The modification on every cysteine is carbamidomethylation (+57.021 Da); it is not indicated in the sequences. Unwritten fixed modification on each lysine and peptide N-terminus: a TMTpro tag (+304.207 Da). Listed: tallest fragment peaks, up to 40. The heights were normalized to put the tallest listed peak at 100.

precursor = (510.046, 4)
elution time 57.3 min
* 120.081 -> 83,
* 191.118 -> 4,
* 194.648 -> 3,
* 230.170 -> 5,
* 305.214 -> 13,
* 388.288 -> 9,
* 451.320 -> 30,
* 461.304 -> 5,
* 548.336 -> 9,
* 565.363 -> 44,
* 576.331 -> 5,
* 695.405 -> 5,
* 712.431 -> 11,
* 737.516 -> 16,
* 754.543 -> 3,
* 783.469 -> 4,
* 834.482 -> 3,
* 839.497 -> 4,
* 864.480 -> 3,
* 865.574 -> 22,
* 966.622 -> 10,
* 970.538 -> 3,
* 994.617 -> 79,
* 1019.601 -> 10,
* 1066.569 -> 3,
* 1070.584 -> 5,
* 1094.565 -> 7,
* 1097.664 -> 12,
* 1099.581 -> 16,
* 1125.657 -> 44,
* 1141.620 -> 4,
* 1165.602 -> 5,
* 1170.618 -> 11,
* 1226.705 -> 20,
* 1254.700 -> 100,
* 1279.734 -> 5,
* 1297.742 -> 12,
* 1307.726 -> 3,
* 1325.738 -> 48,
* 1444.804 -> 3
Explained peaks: 1254.70 -> b5 | 120.08 -> immonium F | 994.62 -> b3 | 1325.74 -> b6 | 565.36 -> y2 | 1125.66 -> b4 | 451.32 -> y1 | 865.57 -> b2 | 1226.71 -> a5 | 737.52 -> b1 | 305.21 -> cleaved tag | 1297.74 -> a6 | 1097.66 -> a4 | 712.43 -> y3 | 966.62 -> a3 | 548.34 -> y2-NH3 | 695.41 -> y3-NH3 | 783.47 -> y4 | 1307.73 -> b6-H2O
Assignment: KQEMEAFNK, probability 0.99
Modified residues: only the fixed ones | Elemental formula: C72[13C]21H152N16[15N]6O25S | Calculated monoisotopic mass: 2036.1546 Da | Backbone bonds with an ion: 8 of 8 | Protein match: Spectrin beta chain, non-erythrocytic 2 (Sptbn2, Q9QWN8) | Position in protein: 2228-2236 | Protein's organism: Rattus norvegicus | Measured neutral mass: 2036.155 Da | Residues whose order the peaks leave open: none

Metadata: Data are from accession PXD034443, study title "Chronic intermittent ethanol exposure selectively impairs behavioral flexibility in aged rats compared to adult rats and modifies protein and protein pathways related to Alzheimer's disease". Source species: Rattus norvegicus. Conditions of this sample: material: hippocampus; time: young adult (8 weeks old at start); tmt mix: ethanol gavage and water gavage rats; fraction: 8. Protease for the digest: trypsin. Mass spectrometer: Q Exactive HF.